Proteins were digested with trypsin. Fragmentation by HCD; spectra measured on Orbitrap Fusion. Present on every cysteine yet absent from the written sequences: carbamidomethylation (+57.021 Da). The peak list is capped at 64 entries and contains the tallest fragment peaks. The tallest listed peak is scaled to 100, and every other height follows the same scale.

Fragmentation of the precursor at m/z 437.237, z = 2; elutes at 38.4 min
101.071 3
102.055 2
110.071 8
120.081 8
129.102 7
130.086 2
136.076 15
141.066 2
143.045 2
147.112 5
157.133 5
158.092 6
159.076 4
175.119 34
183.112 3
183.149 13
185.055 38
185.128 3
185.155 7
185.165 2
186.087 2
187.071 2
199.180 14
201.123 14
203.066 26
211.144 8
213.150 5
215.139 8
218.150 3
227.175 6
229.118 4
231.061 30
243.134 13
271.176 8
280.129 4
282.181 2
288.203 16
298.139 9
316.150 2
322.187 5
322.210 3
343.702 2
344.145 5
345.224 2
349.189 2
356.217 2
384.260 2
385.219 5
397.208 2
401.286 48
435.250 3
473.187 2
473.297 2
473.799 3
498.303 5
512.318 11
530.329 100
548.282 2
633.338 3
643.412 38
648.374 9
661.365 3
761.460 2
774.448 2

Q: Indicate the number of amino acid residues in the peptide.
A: Peptide length = 7 residues.

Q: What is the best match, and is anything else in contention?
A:
  DDIELLR | 0.99

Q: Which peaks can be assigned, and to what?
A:
m/z 175.119: y1
m/z 288.203: y2
m/z 401.286: y3
m/z 530.329: y4
m/z 643.412: y5
m/z 322.210: y5^2+
m/z 231.061: b2
m/z 344.145: b3
m/z 473.187: b4
m/z 158.092: y1-NH3
m/z 271.176: y2-NH3
m/z 384.260: y3-NH3
m/z 512.318: y4-H2O
m/z 203.066: a2
m/z 316.150: a3
m/z 199.180: LL-CO internal
m/z 201.123: DI-CO internal
m/z 215.139: IE-CO internal
m/z 227.175: LL internal
m/z 229.118: DI internal
m/z 243.134: IE internal
m/z 356.217: IEL internal
m/z 102.055: imm E

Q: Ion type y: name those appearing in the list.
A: y1, y2, y3, y4 and y5.

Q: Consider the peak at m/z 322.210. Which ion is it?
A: The peak at m/z 322.210 belongs to y5^2+, i.e. the last 5 residues (IELLR), charge 2+.

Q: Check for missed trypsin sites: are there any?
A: Missed cleavages: none.